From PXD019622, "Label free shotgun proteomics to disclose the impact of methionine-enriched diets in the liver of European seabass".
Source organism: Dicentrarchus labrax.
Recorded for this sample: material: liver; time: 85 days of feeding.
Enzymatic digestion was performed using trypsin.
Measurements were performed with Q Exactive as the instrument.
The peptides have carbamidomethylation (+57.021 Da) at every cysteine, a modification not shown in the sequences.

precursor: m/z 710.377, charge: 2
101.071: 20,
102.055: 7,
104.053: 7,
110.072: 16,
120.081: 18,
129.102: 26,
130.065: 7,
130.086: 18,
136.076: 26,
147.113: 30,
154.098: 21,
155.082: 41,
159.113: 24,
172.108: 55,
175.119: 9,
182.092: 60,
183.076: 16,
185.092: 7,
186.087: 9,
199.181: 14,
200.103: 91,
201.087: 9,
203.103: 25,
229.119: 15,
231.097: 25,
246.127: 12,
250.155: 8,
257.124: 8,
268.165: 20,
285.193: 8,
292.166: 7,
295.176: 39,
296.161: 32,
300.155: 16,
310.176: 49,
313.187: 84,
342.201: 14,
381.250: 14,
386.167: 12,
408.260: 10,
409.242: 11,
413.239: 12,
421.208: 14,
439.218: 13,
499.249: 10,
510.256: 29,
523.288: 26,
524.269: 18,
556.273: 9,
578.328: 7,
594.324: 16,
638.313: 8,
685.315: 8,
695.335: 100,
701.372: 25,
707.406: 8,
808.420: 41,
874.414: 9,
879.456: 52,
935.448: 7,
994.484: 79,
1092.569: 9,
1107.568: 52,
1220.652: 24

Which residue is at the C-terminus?
K = lysine.

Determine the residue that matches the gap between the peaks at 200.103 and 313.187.
For a gap of 113.084, the match is leucine or isoleucine (L/I), with residue mass 113.084.

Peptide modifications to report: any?
No.

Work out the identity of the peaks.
{"147.113": "y1 +K", "310.176": "y2 +Y", "439.218": "y3 +E", "510.256": "y4 +A", "638.313": "y5 +Q", "695.335": "y6 +G", "808.420": "y7 +I", "879.456": "y8 +A", "994.484": "y9 +D", "1107.568": "y10 +I", "1220.652": "y11 +I", "200.103": "b2 +QA", "313.187": "b3 +I", "129.102": "y1-H2O", "130.086": "y1-NH3", "292.166": "y2-H2O", "421.208": "y3-H2O", "182.092": "b2-H2O", "183.076": "b2-NH3", "295.176": "b3-H2O", "296.161": "b3-NH3", "408.260": "b4-H2O", "409.242": "b4-NH3", "523.288": "b5-H2O", "524.269": "b5-NH3", "594.324": "b6-H2O", "707.406": "b7-H2O", "1092.569": "b11-H2O", "101.071": "a1", "172.108": "a2", "285.193": "a3", "701.372": "p-H2O 2+", "186.087": "int(GQ)", "201.087": "int(AE)", "229.119": "int(ID)", "257.124": "int(GQA)", "300.155": "int(IDA)", "342.201": "int(IID)", "386.167": "int(GQAE)", "413.239": "int(AIID)", "102.055": "immonium E", "136.076": "immonium Y"}

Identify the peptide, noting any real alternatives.
QAIIDAIGQAEYK
ID confidence: 0.99

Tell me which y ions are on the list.
y1, y2, y3, y4, y5, y6, y7, y8, y9, y10 and y11.

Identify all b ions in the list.
b2 and b3.

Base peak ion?
Ion: y6. m/z: 695.335. Corresponds to the last 6 residues (GQAEYK), charge 1+.